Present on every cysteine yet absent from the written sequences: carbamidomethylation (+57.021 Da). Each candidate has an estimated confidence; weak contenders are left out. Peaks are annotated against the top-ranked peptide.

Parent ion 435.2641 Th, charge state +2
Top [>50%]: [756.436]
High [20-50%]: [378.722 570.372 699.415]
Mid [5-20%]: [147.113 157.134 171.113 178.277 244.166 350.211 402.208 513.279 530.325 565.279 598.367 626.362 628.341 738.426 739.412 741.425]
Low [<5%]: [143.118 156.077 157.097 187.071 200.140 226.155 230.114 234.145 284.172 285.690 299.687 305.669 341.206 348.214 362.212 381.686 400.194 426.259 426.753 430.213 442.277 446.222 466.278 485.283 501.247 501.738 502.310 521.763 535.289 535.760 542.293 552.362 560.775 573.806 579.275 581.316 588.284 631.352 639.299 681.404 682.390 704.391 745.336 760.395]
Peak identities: 143.118 = a2; 147.113 = y1; 171.113 = b2; 187.071 = int(GE); 226.155 = y2-H2O; 244.166 = y2; 285.690 = y5++; 341.206 = y6-H2O++; 350.211 = y6++; 362.212 = b7++; 378.722 = y7++; 400.194 = int(GEGR); 426.259 = parent-H2O++; 426.753 = parent-NH3++; 485.283 = a5; 513.279 = b5; 570.372 = y5; 598.367 = a6; 626.362 = b6; 681.404 = y6-H2O; 682.390 = y6-NH3; 699.415 = y6; 738.426 = y7-H2O; 739.412 = y7-NH3; 756.436 = y7
Proposed peptide: LGEGRLPK [near certain]
Modified residues: none; Monoisotopic mass: 868.5131 Da; Share of listed intensity explained: 71%; Protein match: Protein ENL (MLLT1, Q03111); Protein's organism: Homo sapiens; Stretches of unproven order: G4-R5

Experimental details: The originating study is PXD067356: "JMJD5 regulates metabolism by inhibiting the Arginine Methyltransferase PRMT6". The study covers Homo sapiens and Mus musculus. The sample: genotype: JMJD5 wild type. Digestion: trypsin. Spectra from Orbitrap Fusion Lumos, fragmentation method HCD.